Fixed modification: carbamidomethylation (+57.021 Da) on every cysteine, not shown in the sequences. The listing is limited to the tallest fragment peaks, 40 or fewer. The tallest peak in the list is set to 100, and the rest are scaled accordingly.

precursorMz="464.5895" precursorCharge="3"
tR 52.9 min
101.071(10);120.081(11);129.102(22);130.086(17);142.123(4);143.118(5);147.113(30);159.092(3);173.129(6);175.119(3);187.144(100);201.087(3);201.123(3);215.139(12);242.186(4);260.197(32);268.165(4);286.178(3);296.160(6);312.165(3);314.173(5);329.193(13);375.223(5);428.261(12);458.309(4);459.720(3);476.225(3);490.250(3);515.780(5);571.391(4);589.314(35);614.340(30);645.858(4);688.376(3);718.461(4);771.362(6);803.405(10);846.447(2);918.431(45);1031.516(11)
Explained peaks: F immonium = 120.081 | y1-18 = 129.102 | y1-17 = 130.086 | y1 = 147.113 | a2 = 187.144 | b2 = 215.139 | y2-18 = 242.186 | y2 = 260.197 | y3 = 375.223 | internal-FGRD = 476.225 | y4 = 490.250 | y9(2+) = 515.780 | y5 = 589.314 | y11(2+) = 645.858
Possible identities:
  TLFGRDLVDDLK (prob. 99%)
Mods: none; Theoretical neutral mass: 1390.7456 Da; Precursor error: +0.7 ppm; Matched intensity: 58%; Bond coverage: 8 of 11; Protein match: Annexin A5 (Anxa5, P48036); Measured neutral mass: 1390.747 Da

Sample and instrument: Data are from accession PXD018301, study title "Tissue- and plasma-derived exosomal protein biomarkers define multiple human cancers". The study's record names Homo sapiens and Mus musculus. Experimental condition: strain: 4T1 (breast cancer cell line); material: exosomes from cell culture supernatant; extract: sequential ultracentrifugation, tryptic digest. Cleaved with trypsin. Frag. method: HCD.